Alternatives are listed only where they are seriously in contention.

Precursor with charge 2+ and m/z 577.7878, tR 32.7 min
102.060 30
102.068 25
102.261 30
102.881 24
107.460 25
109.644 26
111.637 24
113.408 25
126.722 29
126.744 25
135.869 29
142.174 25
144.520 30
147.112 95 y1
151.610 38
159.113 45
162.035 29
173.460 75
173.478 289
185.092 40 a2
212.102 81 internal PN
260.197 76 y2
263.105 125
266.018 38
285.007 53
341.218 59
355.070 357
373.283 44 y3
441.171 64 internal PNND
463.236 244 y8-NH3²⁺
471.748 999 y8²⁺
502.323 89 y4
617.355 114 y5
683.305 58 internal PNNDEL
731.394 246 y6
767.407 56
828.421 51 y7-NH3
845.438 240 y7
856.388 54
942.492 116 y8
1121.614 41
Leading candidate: (pyro)-QTPNNDELLK
Confidence: near certain, 99%
Mods: cyclisation to pyroglutamate on the N-terminus
Calculated mass: 1153.5615 Da
Precursor mass error: -0.4 ppm
Share of listed intensity explained: 61%
Cleavages seen: 8 of 9
Species: Schizosaccharomyces japonicus

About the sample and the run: Taxonomy: Schizosaccharomyces japonicus. Experimental condition: material: vegetative cells; genotype: parental strain (untagged); treatment: no bait (parental control); extract: streptavidin enrichment of biotinylated proteins. The proteins underwent trypsin digestion. Which instrument and fragmentation? Orbitrap Fusion and HCD.